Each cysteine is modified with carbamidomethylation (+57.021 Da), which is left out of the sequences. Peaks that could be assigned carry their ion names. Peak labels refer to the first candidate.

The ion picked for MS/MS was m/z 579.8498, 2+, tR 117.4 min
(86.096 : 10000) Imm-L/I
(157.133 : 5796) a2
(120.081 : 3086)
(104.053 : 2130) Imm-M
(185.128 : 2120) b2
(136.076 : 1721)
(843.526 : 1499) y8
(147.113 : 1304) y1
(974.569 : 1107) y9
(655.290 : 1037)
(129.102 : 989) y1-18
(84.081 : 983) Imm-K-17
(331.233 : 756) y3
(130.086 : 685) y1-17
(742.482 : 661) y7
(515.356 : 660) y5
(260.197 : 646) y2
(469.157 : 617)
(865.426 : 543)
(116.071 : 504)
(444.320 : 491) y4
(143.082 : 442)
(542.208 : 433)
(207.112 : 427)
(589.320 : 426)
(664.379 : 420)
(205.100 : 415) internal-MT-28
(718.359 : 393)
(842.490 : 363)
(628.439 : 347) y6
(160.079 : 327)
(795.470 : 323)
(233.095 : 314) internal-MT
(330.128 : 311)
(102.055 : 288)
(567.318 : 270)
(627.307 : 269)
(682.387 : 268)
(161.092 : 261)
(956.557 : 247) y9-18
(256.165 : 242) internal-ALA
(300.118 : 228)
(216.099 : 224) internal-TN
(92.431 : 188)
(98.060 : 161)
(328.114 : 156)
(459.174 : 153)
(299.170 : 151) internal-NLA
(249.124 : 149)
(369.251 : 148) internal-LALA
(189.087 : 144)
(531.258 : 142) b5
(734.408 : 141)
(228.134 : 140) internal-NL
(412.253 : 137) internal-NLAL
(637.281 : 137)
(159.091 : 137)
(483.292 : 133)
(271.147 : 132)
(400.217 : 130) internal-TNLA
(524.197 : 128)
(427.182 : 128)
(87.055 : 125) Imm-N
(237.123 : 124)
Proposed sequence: AIMTNLALALK
Confidence: 99%
Lower-ranked matches: none
Elemental formula: C52H95N13O14S | Calculated monoisotopic mass: 1157.6842 Da | Error: +0.7 ppm | Intensity explained: 69% | Protein: Putative biopolymer transport protein ExbB-like 2 (HP_1445, O25986) | Species: Helicobacter pylori | Measured neutral mass: 1157.685 Da | Order not fixed by the main ion series: A1-I2

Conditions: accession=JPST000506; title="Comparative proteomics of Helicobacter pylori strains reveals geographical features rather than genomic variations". Sample details: organism: Helicobacter pylori. The enzyme used for digestion was trypsin.